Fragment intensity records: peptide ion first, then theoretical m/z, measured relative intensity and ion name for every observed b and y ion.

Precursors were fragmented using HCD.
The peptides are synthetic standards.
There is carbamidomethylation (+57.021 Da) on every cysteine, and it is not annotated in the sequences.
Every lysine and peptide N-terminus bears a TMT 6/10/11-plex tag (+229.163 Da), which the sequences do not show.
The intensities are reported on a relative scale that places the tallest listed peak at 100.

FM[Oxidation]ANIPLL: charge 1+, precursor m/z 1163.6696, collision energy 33
m/z 342.239, Int. 11 (y3)
m/z 377.239, Int. 21 (b1)
m/z 455.323, Int. 2 (y4)
m/z 524.274, Int. 15 (b2)
m/z 595.311, Int. 11 (b3)
m/z 709.354, Int. 100 (b4)
m/z 822.438, Int. 56 (b5)
m/z 919.491, Int. 1 (b6)
m/z 1032.575, Int. 5 (b7)

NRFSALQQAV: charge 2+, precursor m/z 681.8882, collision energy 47
m/z 118.086, Int. 76 (y1)
m/z 189.123, Int. 39 (y2)
m/z 344.213, Int. 35 (b1)
m/z 403.230, Int. 87 (b5++)
m/z 459.772, Int. 82 (b6++)
m/z 500.314, Int. 32 (b2)
m/z 523.801, Int. 100 (b7++)
m/z 587.830, Int. 16 (b8++)
m/z 629.362, Int. 5 (y6)
m/z 647.383, Int. 5 (b3)
m/z 716.394, Int. 21 (y7)
m/z 734.415, Int. 40 (b4)
m/z 805.452, Int. 79 (b5)
m/z 918.536, Int. 58 (b6)
m/z 1046.594, Int. 29 (b7)

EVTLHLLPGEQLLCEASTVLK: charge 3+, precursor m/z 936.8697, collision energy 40
m/z 359.213, Int. 13 (b1)
m/z 376.276, Int. 62 (y1)
m/z 405.240, Int. 67 (b5++)
m/z 458.281, Int. 17 (b2)
m/z 461.782, Int. 37 (b6++)
m/z 489.360, Int. 39 (y2)
m/z 518.324, Int. 12 (b7++)
m/z 559.329, Int. 44 (b3)
m/z 588.428, Int. 16 (y3)
m/z 595.361, Int. 2 (b9++)
m/z 659.882, Int. 8 (b10++)
m/z 672.413, Int. 100 (b4)
m/z 689.476, Int. 17 (y4)
m/z 723.911, Int. 7 (b11++)
m/z 776.508, Int. 19 (y5)
m/z 809.472, Int. 67 (b5)
m/z 847.545, Int. 16 (y6)
m/z 922.556, Int. 44 (b6)
m/z 976.588, Int. 9 (y7)
m/z 1035.640, Int. 26 (b7)
m/z 1136.618, Int. 16 (y8)
m/z 1249.702, Int. 6 (y9)

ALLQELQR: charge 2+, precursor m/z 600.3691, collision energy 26
m/z 175.119, Int. 63 (y1)
m/z 301.207, Int. 39 (b1)
m/z 303.178, Int. 5 (y2)
m/z 414.291, Int. 32 (b2)
m/z 416.262, Int. 58 (y3)
m/z 527.375, Int. 30 (b3)
m/z 545.304, Int. 8 (y4)
m/z 655.434, Int. 31 (b4)
m/z 673.363, Int. 18 (y5)
m/z 784.477, Int. 100 (b5)
m/z 786.447, Int. 29 (y6)
m/z 897.561, Int. 42 (b6)
m/z 899.531, Int. 39 (y7)
m/z 1025.619, Int. 41 (b7)

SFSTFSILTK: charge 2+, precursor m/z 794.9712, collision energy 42
m/z 317.202, Int. 100 (b1)
m/z 376.276, Int. 82 (y1)
m/z 464.271, Int. 40 (b2)
m/z 477.323, Int. 62 (y2)
m/z 551.303, Int. 39 (b3)
m/z 590.407, Int. 45 (y3)
m/z 652.350, Int. 33 (b4)
m/z 703.492, Int. 12 (y4)
m/z 790.524, Int. 17 (y5)
m/z 799.419, Int. 27 (b5)
m/z 886.451, Int. 47 (b6)
m/z 937.592, Int. 7 (y6)
m/z 999.535, Int. 13 (b7)
m/z 1038.640, Int. 4 (y7)
m/z 1112.619, Int. 8 (b8)
m/z 1125.672, Int. 4 (y8)
m/z 1213.667, Int. 2 (b9)
m/z 1272.740, Int. 2 (y9)

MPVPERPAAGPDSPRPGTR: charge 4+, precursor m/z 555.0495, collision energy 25
m/z 361.211, Int. 2 (b1)
m/z 385.717, Int. 22 (y7++)
m/z 470.268, Int. 3 (b6++)
m/z 478.924, Int. 1 (y14+++)
m/z 555.786, Int. 100 (y11++)
m/z 619.662, Int. 3 (y18+++)
m/z 639.831, Int. 4 (y13++)
m/z 681.693, Int. 1 (b18+++)
m/z 724.382, Int. 17 (b12++)